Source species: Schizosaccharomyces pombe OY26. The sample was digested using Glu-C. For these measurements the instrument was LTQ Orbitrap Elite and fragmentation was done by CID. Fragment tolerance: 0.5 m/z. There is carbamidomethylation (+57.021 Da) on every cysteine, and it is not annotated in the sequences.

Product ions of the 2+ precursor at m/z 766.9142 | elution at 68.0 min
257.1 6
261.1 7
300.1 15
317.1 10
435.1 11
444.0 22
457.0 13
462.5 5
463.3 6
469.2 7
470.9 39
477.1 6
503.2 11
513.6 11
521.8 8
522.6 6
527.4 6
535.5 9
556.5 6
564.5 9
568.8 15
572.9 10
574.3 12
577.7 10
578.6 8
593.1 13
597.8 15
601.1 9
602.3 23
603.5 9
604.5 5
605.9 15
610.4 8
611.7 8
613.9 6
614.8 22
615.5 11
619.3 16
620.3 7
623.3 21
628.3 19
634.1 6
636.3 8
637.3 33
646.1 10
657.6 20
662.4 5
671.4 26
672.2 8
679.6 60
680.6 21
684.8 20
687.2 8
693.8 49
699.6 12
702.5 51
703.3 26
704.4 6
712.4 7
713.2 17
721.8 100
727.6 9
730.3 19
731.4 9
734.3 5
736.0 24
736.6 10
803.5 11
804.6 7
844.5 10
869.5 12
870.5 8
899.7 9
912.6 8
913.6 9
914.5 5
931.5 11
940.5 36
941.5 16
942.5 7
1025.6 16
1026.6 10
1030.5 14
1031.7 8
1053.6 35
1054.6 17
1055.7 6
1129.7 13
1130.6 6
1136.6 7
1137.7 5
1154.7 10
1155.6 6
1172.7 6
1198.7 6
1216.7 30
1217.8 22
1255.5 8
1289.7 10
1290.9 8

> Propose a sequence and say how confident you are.
CRSVVQRAITTLE (0.99)

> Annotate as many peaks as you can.
  261.1 y2 +LE
  463.3 y4 +TT
  803.5 y7 +RAI
  931.5 y8 +Q
  1030.5 y9 +V
  1129.7 y10 +V
  1216.7 y11 +S
  317.1 b2 +CR
  503.2 b4 +SV
  602.3 b5 +V
  730.3 b6 +Q
  637.3 b11^2
  693.8 b12^2 +L
  1198.7 y11-H2O
  300.1 b2-NH3
  712.4 b6-H2O
  869.5 b7-NH3
  940.5 b8-NH3
  1053.6 b9-NH3
  1154.7 b10-NH3
  574.3 a5
  731.4 b6 13C
  804.6 y7 13C
  870.5 b7-NH3 13C
  941.5 b8-NH3 13C
  1031.7 y9 13C
  1054.6 b9-NH3 13C
  1130.6 y10 13C
  1155.6 b10-NH3 13C
  1217.8 y11 13C

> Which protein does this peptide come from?
Elongation factor 3 (tef3, O94489), residues 311 to 323.

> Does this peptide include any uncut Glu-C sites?
None.

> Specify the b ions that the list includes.
b2, b4, b5, b6, b11 and b12.

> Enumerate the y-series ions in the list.
y2, y4, y7, y8, y9, y10 and y11.